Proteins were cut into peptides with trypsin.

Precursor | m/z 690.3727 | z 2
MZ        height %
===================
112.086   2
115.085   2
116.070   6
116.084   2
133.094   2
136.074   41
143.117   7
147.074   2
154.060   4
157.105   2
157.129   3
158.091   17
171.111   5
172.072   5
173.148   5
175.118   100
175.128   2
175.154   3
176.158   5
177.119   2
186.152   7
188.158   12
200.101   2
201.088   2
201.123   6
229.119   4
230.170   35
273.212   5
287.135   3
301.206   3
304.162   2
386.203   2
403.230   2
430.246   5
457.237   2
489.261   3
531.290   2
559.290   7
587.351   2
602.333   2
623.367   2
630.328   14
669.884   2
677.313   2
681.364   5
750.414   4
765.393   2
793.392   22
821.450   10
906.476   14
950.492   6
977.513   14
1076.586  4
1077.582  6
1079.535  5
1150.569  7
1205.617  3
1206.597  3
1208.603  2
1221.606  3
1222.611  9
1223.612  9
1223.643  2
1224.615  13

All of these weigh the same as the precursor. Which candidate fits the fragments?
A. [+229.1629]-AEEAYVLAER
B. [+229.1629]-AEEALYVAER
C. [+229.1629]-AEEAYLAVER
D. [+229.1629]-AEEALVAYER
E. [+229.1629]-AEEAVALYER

Best fit: C
Matches among the b and y ions: 14 for A, 13 for B, 17 for C, 12 for D and 12 for E.

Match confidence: near certain, 99%
Interpreted peaks: immonium R-NH3 112.09, immonium Y 136.07, int. AV-CO 143.12, y1-NH3 158.09, int. AV 171.11, y1 175.12, int. EA 201.09, int. VE-CO 201.12, int. VE 229.12, whole tag 230.17, a1 273.21, y2-NH3 287.14, b1 301.21, y2 304.16, y3-NH3 386.20, y3 403.23, b2 430.25, y4-NH3 457.24, b3 559.29, y5 587.35, a4 602.33, b4 630.33, prec-H2O²⁺ 681.36, y6 750.41, a5 765.39, b5 793.39, y7 821.45, b6 906.48, y8 950.49, b7 977.51, b8 1076.59, b8+i 1077.58, y9 1079.54, b9 1205.62